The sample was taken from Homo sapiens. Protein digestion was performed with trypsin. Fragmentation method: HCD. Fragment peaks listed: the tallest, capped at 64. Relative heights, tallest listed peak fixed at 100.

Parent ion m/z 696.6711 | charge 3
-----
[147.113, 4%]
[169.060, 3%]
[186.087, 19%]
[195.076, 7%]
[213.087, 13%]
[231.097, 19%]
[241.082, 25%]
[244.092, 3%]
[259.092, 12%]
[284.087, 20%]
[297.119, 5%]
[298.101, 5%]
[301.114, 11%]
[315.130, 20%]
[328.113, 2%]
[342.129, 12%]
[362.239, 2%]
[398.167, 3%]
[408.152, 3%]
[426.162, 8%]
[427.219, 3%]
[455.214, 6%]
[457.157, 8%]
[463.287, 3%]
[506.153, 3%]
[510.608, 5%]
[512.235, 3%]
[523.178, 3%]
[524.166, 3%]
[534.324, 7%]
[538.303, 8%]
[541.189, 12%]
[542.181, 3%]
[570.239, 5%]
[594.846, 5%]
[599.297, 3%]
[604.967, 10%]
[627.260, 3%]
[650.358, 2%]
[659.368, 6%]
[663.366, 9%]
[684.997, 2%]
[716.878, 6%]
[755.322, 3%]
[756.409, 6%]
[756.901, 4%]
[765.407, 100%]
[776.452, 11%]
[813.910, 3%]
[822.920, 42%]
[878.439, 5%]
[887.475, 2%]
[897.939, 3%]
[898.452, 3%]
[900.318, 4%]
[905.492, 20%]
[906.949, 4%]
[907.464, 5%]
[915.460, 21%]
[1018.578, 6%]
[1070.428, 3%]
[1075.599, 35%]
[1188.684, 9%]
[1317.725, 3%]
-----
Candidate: EEGQDPDEIGIELEATSKK
Probability correct: 99%
PTMs: none; Molecular formula: C87H142N22O37; Matched intensity: 84%; Bond coverage: 15 of 18; Taxon: Homo sapiens; Order taken from the database: G3-Q4, S17-K18
Peak annotations:
ion	m/z
y14++	765.407
y15++	822.920
y10	1075.599
b2-H2O	241.082
y17++	915.460
int(EGQ)	315.130
y8	905.492
int(GQ)	186.087
a2	231.097
int(DP)	213.087
int(PDE)	342.129
b5-H2O	541.189
b2	259.092
y7	776.452
int(GQD)	301.114
y11	1188.684
y6	663.366
y10++	538.303
b4-H2O	426.162
int(DPDE)	457.157
y5	534.324
int(PDEI)	455.214
y9	1018.578
y12++	659.368
y13++	716.878
y16-NH3++	878.439
int(EGQ-H2O)	297.119
y11++	594.846
b3-H2O	298.101
y17-NH3++	906.949
y14-NH3++	756.901
b8	900.318
y1	147.113
b10	1070.428
y4	463.287
int(GQDP)	398.167
y12	1317.725
int(PDEIG)	512.235
y15-H2O++	813.910
int(QD)	244.092
int(DPD)	328.113
y3	362.239
y12-H2O++	650.358
y8-H2O	887.475